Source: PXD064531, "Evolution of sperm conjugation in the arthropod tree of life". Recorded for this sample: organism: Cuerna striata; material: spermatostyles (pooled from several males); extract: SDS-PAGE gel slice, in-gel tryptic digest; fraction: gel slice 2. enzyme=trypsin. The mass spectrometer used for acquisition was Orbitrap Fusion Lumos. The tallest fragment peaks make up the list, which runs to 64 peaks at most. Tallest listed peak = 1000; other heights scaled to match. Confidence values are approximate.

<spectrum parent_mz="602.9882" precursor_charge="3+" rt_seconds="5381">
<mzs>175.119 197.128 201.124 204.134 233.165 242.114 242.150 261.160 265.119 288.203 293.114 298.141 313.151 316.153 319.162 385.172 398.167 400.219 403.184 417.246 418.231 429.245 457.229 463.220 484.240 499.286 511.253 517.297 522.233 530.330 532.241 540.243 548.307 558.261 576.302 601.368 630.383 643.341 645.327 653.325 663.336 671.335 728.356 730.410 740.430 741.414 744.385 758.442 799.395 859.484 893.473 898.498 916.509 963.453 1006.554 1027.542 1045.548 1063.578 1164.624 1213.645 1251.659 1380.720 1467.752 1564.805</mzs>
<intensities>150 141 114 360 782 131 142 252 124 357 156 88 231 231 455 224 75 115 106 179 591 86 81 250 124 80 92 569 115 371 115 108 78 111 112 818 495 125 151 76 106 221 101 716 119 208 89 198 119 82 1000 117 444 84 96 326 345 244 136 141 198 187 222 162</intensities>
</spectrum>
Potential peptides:
- FISDISVEGTQLVVDGK (confident, 99%)
Mods: none | Mass error: +0.9 ppm | Backbone bonds with an ion: 13 of 16 | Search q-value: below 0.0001 | Measured neutral mass: 1805.943 Da
Ions assigned: 201.12 is int. IS | 204.13 is y2 | 233.17 is a2 | 261.16 is b2 | 298.14 is int. ISD-H2O | 316.15 is int. ISD | 319.16 is y3 | 400.22 is y4-H2O | 403.18 is int. SDIS | 418.23 is y4 | 463.22 is b4 | 499.29 is y5-H2O | 517.30 is y5 | 548.31 is a5 | 576.30 is b5 | 630.38 is y6 | 645.33 is b6-H2O | 663.34 is b6 | 740.43 is y7-H2O | 741.41 is y7-NH3 | 744.39 is b7-H2O | 758.44 is y7 | 859.48 is y8 | 898.50 is y9-H2O | 916.51 is y9 | 1027.54 is y10-H2O | 1045.55 is y10 | 1213.65 is y12-H2O
Another precursor seems to contribute: AAVPSGASTGIYEALELR [z=3] - 175.12 is y1 | 242.15 is b3 | 288.20 is y2 | 417.25 is y3 | 530.33 is y4 | 601.37 is y5 | 730.41 is y6 | 799.40 is b10 | 893.47 is y7 | 1006.55 is y8 | 1063.58 is y9 | 1164.62 is y10 | 1251.66 is y11